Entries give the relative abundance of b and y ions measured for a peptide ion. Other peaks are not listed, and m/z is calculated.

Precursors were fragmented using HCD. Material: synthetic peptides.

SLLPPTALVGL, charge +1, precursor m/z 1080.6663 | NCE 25
201.123 1 b2+
314.207 1 b3+
411.260 2 b4+
508.313 1 b5+
609.361 2 b6+
670.413 2 y7+
680.398 13 b7+
767.466 100 y8+
793.482 20 b8+
880.550 7 y9+
892.550 34 b9+
949.572 6 b10+

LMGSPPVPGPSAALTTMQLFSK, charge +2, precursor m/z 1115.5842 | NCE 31
147.113 3 y1+
234.145 10 y2+
245.132 6 b2+
302.153 3 b3+
381.213 13 y3+
389.185 4 b4+
486.238 4 b5+
494.297 7 y4+
583.291 4 b6+
622.356 4 y5+
682.359 34 b7+
697.871 2 y13++
753.396 5 y6+
774.908 16 y15++
779.412 2 b8+
824.442 1 y16++
836.433 2 b9+
854.444 5 y7+
872.969 1 y17++
921.495 100 y18++
955.492 8 y8+
1068.576 5 y9+
1139.613 4 y10+
1162.593 1 b13+
1210.650 2 y11+
1297.682 2 y12+
1394.735 6 y13+
1451.756 4 y14+
1548.809 71 y15+
1647.877 2 y16+
1744.930 5 y17+
1841.983 2 y18+

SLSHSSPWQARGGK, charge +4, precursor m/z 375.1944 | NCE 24
147.113 7 y1+
201.123 12 b2+
261.156 2 y3+
300.500 14 y8+++
308.680 5 y6++
401.720 14 y7++
404.207 25 y11+++
417.257 1 y4+
425.214 3 b4+
433.218 100 y12+++
450.246 53 y8++
470.913 21 y13+++
488.294 21 y5+
493.762 14 y9++
505.738 2 b9++
537.278 35 y10++
605.807 4 y11++
616.353 28 y6+
802.432 8 y7+
899.485 2 y8+

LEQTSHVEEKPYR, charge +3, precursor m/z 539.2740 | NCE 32
175.119 21 y1+
243.134 46 b2+
435.235 32 y3+
460.745 15 y7++
529.275 34 y8++
563.330 16 y4+
572.791 40 y9++
623.315 63 y10++
687.344 100 y11++
692.373 18 y5+
751.865 90 y12++
821.415 29 y6+
920.484 26 y7+

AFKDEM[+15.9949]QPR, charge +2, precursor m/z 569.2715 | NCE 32
175.119 6 y1+
219.113 10 b2+
272.172 20 y2+
400.230 7 y3+
460.219 100 y7++
462.235 9 b4+
533.753 37 y8++
547.266 14 y4+
591.277 5 b5+
676.308 28 y5+
791.335 89 y6+
866.371 3 b7+
919.430 41 y7+

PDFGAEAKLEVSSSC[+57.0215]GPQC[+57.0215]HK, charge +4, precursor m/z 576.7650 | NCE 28
147.113 49 y1+
213.087 64 b2+
335.160 9 y5++
360.155 8 b3+
443.687 13 y7++
444.202 15 y3+
465.240 10 b9++
487.203 20 y8++
488.214 13 b5+
563.268 52 y15+++
574.235 42 y10++
622.812 9 b12++
623.769 52 y11++
648.968 39 y18+++
666.328 12 b13++
669.314 40 y5+
688.290 78 y12++
688.294 78 b7+
697.991 100 y19+++
726.335 67 y6+
736.333 87 y20+++
744.832 51 y13++
816.389 28 b8+
886.366 32 y7+
972.949 27 y18++

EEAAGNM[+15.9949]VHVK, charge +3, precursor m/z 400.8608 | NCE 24
147.113 18 y1+
246.181 15 y2+
372.197 11 y6++
383.240 13 y3+
400.708 100 y7++
436.226 71 y8++
471.745 47 y9++
482.309 10 y4+
629.344 10 y5+
800.408 19 y7+

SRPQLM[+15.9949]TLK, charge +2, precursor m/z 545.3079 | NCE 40
147.113 100 y1+
244.140 33 b2+
260.197 33 y2+
291.672 16 b5++
341.193 6 b3+
361.245 11 y3+
365.189 38 b6++
415.713 11 b7++
423.741 9 y7++
469.252 34 b4+
472.255 3 b8++
508.280 5 y4+
582.336 60 b5+
621.364 3 y5+
729.371 24 b6+
749.423 9 y6+
830.419 30 b7+
846.475 12 y7+
943.503 7 b8+

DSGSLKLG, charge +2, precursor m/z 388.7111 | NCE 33
189.123 33 y2+
203.066 70 b2+
215.655 1 y4++
259.171 8 y5++
260.088 5 b3+
287.682 1 y6++
317.218 100 y3+
331.198 4 y7++
347.120 12 b4+
430.302 34 y4+
460.204 4 b5+
517.334 33 y5+
574.356 58 y6+
588.299 1 b6+
661.388 4 y7+
701.383 2 b7+

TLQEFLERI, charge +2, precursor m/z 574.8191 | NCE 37
132.102 2 y1+
215.139 25 b2+
265.668 1 y4++
288.203 24 y2+
339.203 2 y5++
343.198 6 b3+
417.246 41 y3+
472.240 3 b4+
530.330 38 y4+
677.398 75 y5+
806.441 73 y6+
934.499 100 y7+
1047.583 3 y8+

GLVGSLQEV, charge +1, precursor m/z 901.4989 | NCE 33
118.086 73 y1+
171.113 73 b2+
270.181 69 b3+
327.203 51 b4+
375.187 53 y3+
414.235 100 b5+
527.319 35 b6+
784.420 32 b8+

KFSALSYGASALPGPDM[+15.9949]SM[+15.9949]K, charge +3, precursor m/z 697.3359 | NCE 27
147.113 1 y1+
370.651 2 y6++
399.162 1 y7++
427.724 2 b8++
434.240 1 b4+
447.688 73 y8++
463.243 2 b9++
504.230 5 y9++
506.759 5 b10++
528.216 3 y4+
542.277 4 b11++
547.324 5 b5+
598.819 2 b12++
634.356 2 b6+
740.295 6 y6+
854.441 3 b8+
894.370 100 y8+
925.478 6 b9+
972.448 1 b19++
1007.454 3 y9+
1012.510 6 b10+
1078.491 1 y10+
1083.547 40 b11+
1196.631 20 b12+